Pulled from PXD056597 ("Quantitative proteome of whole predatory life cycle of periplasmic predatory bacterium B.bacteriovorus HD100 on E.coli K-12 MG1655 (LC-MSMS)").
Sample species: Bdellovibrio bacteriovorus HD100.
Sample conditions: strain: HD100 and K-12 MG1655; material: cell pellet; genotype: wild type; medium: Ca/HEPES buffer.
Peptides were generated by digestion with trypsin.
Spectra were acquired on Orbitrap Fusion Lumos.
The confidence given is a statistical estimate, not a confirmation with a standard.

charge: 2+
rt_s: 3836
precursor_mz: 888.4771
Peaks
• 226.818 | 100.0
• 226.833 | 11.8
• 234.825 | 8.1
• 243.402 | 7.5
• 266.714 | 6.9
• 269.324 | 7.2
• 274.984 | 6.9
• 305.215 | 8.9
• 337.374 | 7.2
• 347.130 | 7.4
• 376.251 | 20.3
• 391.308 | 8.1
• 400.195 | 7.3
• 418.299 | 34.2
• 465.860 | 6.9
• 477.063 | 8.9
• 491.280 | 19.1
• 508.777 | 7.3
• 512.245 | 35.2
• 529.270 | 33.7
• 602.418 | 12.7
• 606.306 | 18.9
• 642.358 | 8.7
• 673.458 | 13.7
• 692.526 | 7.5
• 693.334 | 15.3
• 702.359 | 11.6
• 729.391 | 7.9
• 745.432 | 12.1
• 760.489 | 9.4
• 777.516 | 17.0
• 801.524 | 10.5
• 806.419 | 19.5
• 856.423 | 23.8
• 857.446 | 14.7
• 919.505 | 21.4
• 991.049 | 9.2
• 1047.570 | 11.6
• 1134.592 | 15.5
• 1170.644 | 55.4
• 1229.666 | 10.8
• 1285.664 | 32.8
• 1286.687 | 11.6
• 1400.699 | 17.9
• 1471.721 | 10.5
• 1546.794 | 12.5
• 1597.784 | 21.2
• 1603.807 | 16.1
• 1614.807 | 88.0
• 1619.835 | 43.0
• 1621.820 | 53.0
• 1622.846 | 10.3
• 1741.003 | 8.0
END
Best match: (tmtpro)-ADDSLIQSLPQER
Confidence: confident, 99%
Mass error: +0.6 ppm; Explained intensity: 37%; Bonds covered: 9 of 12; Protein: ABC-type transporter (Bd2207, Q6ML16); Residues: 259-271; Taxon: Bdellovibrio bacteriovorus; Measured neutral mass: 1774.940 Da
Fragment matches: y10 = 1170.644, y4-NH3 = 512.245, y4 = 529.270, y11 = 1285.664, b6 = 919.505, b1 = 376.251, b5 = 806.419, b2 = 491.280, b3 = 606.306, y12 = 1400.699, b8 = 1134.592, b4 = 693.334, y7 = 857.446, b7 = 1047.570, b9-H2O = 1229.666, intact tag = 305.215, y5 = 642.358, y6 = 729.391